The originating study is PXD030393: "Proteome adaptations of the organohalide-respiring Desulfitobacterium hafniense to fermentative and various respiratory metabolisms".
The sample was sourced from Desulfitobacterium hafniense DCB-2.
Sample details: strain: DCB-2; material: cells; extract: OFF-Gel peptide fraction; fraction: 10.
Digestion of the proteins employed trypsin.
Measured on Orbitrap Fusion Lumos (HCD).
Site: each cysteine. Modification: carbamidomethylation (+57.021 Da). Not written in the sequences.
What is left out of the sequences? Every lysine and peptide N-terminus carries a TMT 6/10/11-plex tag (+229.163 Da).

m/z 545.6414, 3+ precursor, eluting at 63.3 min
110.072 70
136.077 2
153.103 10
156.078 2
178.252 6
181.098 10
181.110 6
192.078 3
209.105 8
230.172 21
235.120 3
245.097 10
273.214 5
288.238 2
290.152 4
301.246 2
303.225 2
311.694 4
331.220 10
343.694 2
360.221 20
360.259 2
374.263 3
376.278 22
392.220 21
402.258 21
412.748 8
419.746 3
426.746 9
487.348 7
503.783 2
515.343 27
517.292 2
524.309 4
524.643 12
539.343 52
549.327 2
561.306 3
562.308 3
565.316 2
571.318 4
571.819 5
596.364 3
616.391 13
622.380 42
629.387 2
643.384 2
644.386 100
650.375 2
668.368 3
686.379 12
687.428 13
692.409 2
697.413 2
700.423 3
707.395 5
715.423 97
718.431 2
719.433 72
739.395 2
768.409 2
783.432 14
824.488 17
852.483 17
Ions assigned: y1+ +K = 376.28; y2+ +Y = 539.34; y3+ +M[Oxidation] = 686.38; y3++ = 343.69; y4+ +P = 783.43; y4++ = 392.22; b1+ +T = 331.22; b2+ +A = 402.26; b3+ +L = 515.34; b4+ +E = 644.39; b5+ +A = 715.42; b6+ +H = 852.48; b6++ = 426.75; y3-CH4SO+ = 622.38; y3-H2O+ = 668.37; y3-CH4SO++ = 311.69; y4-CH4SO+ = 719.43; y4-CH4SO++ = 360.22; b5-H2O+ = 697.41; a1+ = 303.23; a2+ = 374.26; a3+ = 487.35; a4+ = 616.39; a5+ = 687.43; a6+ = 824.49; prec-CH4SO+++ = 524.31; int. AH-CO = 181.11; int. AH = 209.11; int. HP = 235.12; int. PM[Oxidation] = 245.10; immonium H = 110.07; immonium Y = 136.08; intact tag = 230.17
Putative IDs:
  TALEAHPM[Oxidation]YK, 99%
PTMs: oxidation on M8
Chemical formula: C68[13C]8H121N15[15N]2O20S
Bonds covered: 9 of 9
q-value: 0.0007
From protein: Cephalosporin hydroxylase (Dhaf_4184, B8FTV0)
Protein positions: 120-129
Protein's organism: Desulfitobacterium hafniense
Observed mass: 1633.902 Da
Residues the ladder does not order: none